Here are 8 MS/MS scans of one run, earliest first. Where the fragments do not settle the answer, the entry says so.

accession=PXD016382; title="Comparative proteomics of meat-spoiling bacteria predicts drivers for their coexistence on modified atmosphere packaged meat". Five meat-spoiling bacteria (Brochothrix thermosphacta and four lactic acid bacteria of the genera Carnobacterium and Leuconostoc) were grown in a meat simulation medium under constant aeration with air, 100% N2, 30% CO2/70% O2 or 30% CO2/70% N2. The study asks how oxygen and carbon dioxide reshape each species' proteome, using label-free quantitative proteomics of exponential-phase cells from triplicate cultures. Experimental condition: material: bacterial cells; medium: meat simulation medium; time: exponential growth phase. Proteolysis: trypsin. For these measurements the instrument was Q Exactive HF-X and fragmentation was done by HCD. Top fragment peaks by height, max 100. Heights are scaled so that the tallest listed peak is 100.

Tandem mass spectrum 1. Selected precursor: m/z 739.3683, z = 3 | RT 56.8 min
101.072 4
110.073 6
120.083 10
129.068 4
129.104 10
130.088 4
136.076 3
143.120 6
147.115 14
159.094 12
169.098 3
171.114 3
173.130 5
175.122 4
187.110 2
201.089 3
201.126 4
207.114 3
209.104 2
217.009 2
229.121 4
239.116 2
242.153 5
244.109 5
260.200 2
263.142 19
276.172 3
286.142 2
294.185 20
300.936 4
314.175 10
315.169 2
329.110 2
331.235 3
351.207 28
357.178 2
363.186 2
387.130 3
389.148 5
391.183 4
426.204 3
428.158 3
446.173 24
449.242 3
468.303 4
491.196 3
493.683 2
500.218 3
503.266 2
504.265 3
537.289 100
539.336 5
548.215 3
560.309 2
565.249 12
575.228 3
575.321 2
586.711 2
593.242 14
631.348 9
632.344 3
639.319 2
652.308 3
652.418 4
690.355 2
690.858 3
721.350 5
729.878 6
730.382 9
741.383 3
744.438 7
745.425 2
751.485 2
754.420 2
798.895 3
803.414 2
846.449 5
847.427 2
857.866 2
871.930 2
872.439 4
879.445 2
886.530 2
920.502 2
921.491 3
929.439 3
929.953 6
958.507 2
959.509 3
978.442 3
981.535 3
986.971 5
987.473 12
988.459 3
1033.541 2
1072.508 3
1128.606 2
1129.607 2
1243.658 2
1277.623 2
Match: AGLDDFDTHNFDDVIAHAIK via the M+2 peak
Probability: 0.95
Also possible: none found
PTMs: none | Elemental formula: C98H144N26O33 | Calculated mass: 2213.0389 Da | Order not fixed by the main ion series: A1-G2, F6-T8, H9-N10, A16-H17
Ion assignments: {"101.072": "a2", "110.073": "imm H", "120.083": "imm F", "129.068": "b2", "129.104": "y1-H2O", "130.088": "y1-NH3", "147.115": "y1", "242.153": "b3", "260.200": "y2", "331.235": "y3", "357.178": "b4", "539.336": "y5", "652.418": "y6", "690.355": "y12(2+)", "690.858": "y12(2+) M+1", "751.485": "y7", "871.930": "y15(2+)", "872.439": "y15(2+) M+1", "929.439": "y16(2+)", "978.442": "y17-NH3(2+)", "981.535": "y9", "986.971": "y17(2+)", "987.473": "y17(2+) M+1", "1128.606": "y10", "1129.607": "y10 M+1"}

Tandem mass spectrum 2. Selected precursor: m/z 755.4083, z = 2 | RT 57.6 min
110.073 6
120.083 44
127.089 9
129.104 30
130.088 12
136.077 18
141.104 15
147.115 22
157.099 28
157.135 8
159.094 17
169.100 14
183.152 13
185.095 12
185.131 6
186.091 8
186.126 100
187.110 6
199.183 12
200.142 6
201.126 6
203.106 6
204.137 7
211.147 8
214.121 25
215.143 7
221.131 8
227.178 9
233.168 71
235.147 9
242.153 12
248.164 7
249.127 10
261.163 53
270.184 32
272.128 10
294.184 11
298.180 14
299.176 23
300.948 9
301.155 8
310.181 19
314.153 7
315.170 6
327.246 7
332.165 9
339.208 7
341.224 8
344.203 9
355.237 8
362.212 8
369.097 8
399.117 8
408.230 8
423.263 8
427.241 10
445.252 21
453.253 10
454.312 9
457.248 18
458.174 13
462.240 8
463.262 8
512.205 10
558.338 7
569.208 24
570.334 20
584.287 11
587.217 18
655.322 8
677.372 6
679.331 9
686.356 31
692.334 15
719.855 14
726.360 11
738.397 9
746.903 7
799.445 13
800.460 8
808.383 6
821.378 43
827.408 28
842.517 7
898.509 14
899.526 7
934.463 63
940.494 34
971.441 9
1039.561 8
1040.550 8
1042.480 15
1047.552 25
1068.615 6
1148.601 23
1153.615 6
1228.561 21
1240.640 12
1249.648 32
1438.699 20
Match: IFTTLLEN(-nh3)GDIYK
Probability: 0.70
Also possible: none found
Ion assignments: {"120.083": "imm F", "129.104": "y1-H2O", "130.088": "y1-NH3", "136.077": "imm Y", "147.115": "y1", "233.168": "a2", "261.163": "b2", "310.181": "y2", "344.203": "b3-H2O", "362.212": "b3", "399.117": "int EN(-nh3)GD", "423.263": "y3", "445.252": "b4-H2O", "463.262": "b4", "558.338": "b5-H2O", "692.334": "y6", "800.460": "b7-H2O", "821.378": "y7", "934.463": "y8", "1047.552": "y9", "1148.601": "y10", "1249.648": "y11"}

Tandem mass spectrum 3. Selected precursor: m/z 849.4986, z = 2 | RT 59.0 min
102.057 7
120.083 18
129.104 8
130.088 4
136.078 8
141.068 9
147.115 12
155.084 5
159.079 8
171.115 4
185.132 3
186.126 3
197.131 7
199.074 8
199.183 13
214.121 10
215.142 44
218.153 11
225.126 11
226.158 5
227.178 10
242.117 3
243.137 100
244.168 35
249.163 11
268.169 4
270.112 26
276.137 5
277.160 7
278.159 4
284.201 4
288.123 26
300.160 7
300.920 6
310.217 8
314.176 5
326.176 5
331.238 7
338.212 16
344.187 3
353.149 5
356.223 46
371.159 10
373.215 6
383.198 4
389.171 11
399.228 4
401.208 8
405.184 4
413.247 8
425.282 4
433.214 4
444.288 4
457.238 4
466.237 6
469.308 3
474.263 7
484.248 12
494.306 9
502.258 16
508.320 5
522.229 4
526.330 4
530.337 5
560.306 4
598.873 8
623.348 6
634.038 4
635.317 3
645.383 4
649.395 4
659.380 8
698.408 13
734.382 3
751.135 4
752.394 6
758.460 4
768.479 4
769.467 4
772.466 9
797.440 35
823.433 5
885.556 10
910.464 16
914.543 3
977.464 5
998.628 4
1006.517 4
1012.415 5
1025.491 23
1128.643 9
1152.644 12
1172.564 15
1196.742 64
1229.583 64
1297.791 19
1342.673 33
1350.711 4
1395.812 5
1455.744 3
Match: GTEITPTLLIENGIVK
Probability: 0.99
Also possible: none found
PTMs: none | Elemental formula: C76H132N18O25 | Calculated mass: 1696.9611 Da | Order not fixed by the main ion series: G1-T2, P6-T7, N12-V15
Ion assignments: {"102.057": "imm E", "129.104": "y1-H2O", "130.088": "y1-NH3", "141.068": "b2-H2O", "147.115": "y1", "159.079": "b2", "270.112": "b3-H2O", "288.123": "b3", "300.160": "int TPT", "326.176": "int TEI-H2O", "338.212": "int LIE-H2O", "344.187": "int TEI", "356.223": "int LIE", "373.215": "a4", "383.198": "b4-H2O", "401.208": "b4", "413.247": "int ITPT", "425.282": "int PTLL", "469.308": "int LLIE", "474.263": "a5", "484.248": "b5-H2O", "502.258": "b5", "530.337": "y5", "598.873": "y11(2+)", "649.395": "y12(2+)", "659.380": "y6", "772.466": "y7", "885.556": "y8", "998.628": "y9", "1196.742": "y11", "1297.791": "y12"}

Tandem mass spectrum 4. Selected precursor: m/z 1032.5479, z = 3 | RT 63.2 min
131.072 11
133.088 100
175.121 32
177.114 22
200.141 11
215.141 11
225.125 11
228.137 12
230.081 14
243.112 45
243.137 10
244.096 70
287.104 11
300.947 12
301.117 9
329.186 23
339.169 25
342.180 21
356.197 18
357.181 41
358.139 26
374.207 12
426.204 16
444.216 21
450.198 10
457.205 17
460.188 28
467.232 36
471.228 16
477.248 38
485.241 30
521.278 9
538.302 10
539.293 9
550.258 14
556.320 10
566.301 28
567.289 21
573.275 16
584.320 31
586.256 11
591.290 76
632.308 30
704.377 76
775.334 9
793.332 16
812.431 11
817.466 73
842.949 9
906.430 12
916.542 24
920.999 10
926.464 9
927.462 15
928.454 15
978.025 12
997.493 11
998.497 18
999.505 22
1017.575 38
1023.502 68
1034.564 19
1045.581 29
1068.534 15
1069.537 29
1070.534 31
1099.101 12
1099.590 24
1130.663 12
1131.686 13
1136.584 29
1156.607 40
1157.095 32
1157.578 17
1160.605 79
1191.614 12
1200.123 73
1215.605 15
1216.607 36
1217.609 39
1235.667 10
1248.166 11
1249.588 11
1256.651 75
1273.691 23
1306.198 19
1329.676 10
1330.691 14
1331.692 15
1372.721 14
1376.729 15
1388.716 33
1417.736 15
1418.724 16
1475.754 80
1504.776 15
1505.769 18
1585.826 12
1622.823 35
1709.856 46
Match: ELNQVLSN(deam)ELNGVVGGVHVLPFFPSTGDR
Probability: 0.95
Also possible: none found
PTMs: deamidation on N8 | Elemental formula: C138H215N37O44 | Calculated mass: 3094.5724 Da | Order not fixed by the main ion series: E1-L2, G12-V13, G15-V17, P21-F23, P24-D28
Ion assignments: {"175.121": "y1", "215.141": "a2", "225.125": "b2-H2O", "243.137": "b2", "329.186": "a3", "339.169": "b3-H2O", "342.180": "int NQV", "356.197": "int LNQ", "357.181": "b3", "467.232": "b4-H2O", "485.241": "b4", "566.301": "b5-H2O", "567.289": "b5-NH3", "584.320": "b5", "632.308": "y6", "842.949": "y16(2+)", "920.999": "y18(2+)", "978.025": "y19(2+)", "1023.502": "y9", "1034.564": "y20(2+)", "1099.101": "y21(2+)", "1136.584": "y10", "1156.607": "y22(2+)", "1191.614": "y23-NH3(2+)", "1200.123": "y23(2+)", "1235.667": "y11", "1256.651": "y24(2+)", "1306.198": "y25(2+)", "1372.721": "y12", "1418.724": "y27-NH3(2+)", "1585.826": "y15"}

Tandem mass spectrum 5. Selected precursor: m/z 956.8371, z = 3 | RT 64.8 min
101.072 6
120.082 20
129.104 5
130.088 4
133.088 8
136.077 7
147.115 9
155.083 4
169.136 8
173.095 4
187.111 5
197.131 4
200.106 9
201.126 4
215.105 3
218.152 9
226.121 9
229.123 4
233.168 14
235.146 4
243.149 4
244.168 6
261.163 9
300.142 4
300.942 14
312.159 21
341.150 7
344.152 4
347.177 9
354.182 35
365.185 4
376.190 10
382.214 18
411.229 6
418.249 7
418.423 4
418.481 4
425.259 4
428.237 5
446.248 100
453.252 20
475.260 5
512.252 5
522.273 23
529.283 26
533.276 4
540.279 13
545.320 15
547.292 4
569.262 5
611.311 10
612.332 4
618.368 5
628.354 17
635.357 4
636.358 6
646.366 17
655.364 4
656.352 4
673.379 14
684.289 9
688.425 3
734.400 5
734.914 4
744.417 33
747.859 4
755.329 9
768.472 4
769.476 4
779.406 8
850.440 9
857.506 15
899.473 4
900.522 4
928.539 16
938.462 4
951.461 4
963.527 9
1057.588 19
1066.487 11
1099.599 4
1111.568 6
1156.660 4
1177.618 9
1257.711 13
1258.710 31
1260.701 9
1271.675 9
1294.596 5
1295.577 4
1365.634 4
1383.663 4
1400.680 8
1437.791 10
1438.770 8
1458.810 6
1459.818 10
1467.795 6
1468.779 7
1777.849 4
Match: GAAFVSLPQDIDDAPVDVEALAQVPMAK via the M+1 peak
Probability: 0.98
Also possible: none found
PTMs: none | Elemental formula: C127H203N31O42S | Calculated mass: 2866.4423 Da | Order not fixed by the main ion series: G1-A3, P8-I11, D12-A14, P15-V16, V24-M26
Ion assignments: {"101.072": "a2", "120.082": "imm F", "129.104": "y1-H2O", "130.088": "y1-NH3", "147.115": "y1", "169.136": "int PV-CO", "187.111": "int VS", "197.131": "int PV", "200.106": "b3", "201.126": "y2-NH3", "215.105": "int VD", "218.152": "y2", "226.121": "int PQ", "229.123": "int DI", "300.142": "int PMA", "312.159": "int PVD", "341.150": "int PQD", "344.152": "int DID", "347.177": "b4", "411.229": "int PVDV", "418.249": "a5", "428.237": "b5-H2O", "446.248": "b5", "533.276": "b6", "545.320": "y5", "569.262": "int PQDID", "611.311": "int PVDVEA", "618.368": "a7", "628.354": "b7-H2O", "646.366": "b7", "656.352": "y6-NH3", "673.379": "y6", "684.289": "int PQDIDD", "734.400": "y14(2+)", "744.417": "y7", "857.506": "y8", "928.539": "y9", "1057.588": "y10", "1099.599": "b11", "1111.568": "y21(2+)", "1156.660": "y11", "1271.675": "y12", "1383.663": "b14-NH3", "1400.680": "b14", "1467.795": "y14"}

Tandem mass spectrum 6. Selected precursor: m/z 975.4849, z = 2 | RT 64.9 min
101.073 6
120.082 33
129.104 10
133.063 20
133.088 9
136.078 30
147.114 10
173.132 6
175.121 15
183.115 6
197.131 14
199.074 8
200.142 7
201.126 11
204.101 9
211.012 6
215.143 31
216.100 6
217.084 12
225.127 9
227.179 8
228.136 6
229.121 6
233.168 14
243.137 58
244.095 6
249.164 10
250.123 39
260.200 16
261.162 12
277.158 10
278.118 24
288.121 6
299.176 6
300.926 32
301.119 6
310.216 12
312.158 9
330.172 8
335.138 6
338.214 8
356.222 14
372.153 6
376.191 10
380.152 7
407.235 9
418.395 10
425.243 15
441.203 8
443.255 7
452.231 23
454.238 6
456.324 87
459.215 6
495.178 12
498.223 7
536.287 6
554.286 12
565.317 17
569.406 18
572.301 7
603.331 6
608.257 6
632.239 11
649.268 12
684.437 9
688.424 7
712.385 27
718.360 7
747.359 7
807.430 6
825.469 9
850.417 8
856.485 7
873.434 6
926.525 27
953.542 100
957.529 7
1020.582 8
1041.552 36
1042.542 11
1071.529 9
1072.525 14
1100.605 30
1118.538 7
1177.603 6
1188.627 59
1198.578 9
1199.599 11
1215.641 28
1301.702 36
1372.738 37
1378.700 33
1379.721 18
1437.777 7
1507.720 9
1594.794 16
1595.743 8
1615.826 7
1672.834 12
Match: NYGN(deam)QALFDTLFLNYR
Probability: 0.90
Also possible: NYGNQ(deam)ALFDTLFLNYR - 0.05
The doubt is over which residue is modified.
PTMs: deamidation on N4 | Elemental formula: C90H128N22O27 | Calculated mass: 1948.9319 Da | Order not fixed by the main ion series: N1-Y2, N4-Q5, N14-Y15
Ion assignments, assuming the first: {"101.073": "imm Q", "120.082": "imm F", "136.078": "imm Y", "175.121": "y1", "250.123": "a2", "278.118": "b2", "301.119": "int GN(deam)Q", "312.158": "int DTL-H2O", "330.172": "int DTL", "335.138": "b3", "372.153": "int GN(deam)QA", "376.191": "int LFD", "452.231": "y3", "565.317": "y4", "632.239": "b6-NH3", "649.268": "b6", "712.385": "y5", "825.469": "y6", "926.525": "y7", "1041.552": "y8", "1188.627": "y9", "1301.702": "y10", "1372.738": "y11", "1595.743": "b14-NH3", "1615.826": "y13", "1672.834": "y14"}

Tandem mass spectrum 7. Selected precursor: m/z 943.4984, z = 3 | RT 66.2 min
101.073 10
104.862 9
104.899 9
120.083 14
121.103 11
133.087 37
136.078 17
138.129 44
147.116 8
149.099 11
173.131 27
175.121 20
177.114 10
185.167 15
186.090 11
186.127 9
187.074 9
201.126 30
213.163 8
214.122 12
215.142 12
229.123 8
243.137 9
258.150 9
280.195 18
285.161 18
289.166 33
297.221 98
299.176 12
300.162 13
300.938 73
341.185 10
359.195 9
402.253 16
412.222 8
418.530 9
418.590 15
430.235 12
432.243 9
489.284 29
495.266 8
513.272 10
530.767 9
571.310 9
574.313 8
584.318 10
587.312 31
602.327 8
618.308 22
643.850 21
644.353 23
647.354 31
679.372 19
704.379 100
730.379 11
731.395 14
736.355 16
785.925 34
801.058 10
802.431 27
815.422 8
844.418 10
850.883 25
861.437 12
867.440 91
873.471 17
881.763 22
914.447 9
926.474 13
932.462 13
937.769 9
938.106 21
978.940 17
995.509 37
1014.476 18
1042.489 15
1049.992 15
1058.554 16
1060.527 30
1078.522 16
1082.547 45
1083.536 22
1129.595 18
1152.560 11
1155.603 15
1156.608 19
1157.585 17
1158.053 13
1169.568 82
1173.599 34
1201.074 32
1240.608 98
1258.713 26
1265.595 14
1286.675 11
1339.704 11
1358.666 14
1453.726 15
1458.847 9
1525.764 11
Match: SIGTATAQM(ox)AQIIANVASSQYGGTSINR via the M+2 peak
Probability: 0.85
Also possible: none found
PTMs: oxidation on M9 | Elemental formula: C117H196N36O43S | Calculated mass: 2825.3978 Da | Order not fixed by the main ion series: S1-I2, T6-A7, M9-A14, N15-V16, G23-T24
Ion assignments: {"101.073": "imm Q", "136.078": "imm Y", "173.131": "a2", "175.121": "y1", "201.126": "b2", "258.150": "b3", "285.161": "int ANV", "289.166": "y2", "299.176": "int IAN", "341.185": "b4-H2O", "359.195": "b4", "402.253": "y3", "412.222": "b5-H2O", "430.235": "b5", "489.284": "y4", "513.272": "b6-H2O", "584.318": "b7-H2O", "602.327": "b7", "647.354": "y6", "704.379": "y7", "730.379": "b8", "867.440": "y8", "995.509": "y9", "1082.547": "y10", "1169.568": "y11", "1240.608": "y12", "1453.726": "y14"}

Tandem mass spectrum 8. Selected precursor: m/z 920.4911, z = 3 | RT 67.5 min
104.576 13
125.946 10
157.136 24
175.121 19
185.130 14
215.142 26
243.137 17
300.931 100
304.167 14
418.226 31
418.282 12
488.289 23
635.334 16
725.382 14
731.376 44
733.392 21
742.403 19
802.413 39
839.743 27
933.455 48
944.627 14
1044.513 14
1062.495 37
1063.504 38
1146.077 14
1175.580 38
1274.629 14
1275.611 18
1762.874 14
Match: ALGNDATVGDKNLLTVLEMANEALER via the M+2 peak
Probability: 0.90
Also possible: none found
PTMs: none | Elemental formula: C116H197N33O42S | Calculated mass: 2756.4015 Da | Order not fixed by the main ion series: A1-L2, G3-L13, L14-T15, N21-E22, A23-L24
Ion assignments: {"157.136": "a2", "175.121": "y1", "185.130": "b2", "215.142": "int LT", "243.137": "int LE", "304.167": "y2", "488.289": "y4", "635.334": "b13(2+)", "731.376": "y6", "733.392": "b15-H2O(2+)", "742.403": "b15(2+)", "802.413": "y7", "933.455": "y8", "1062.495": "y9", "1063.504": "y9 M+1", "1175.580": "y10"}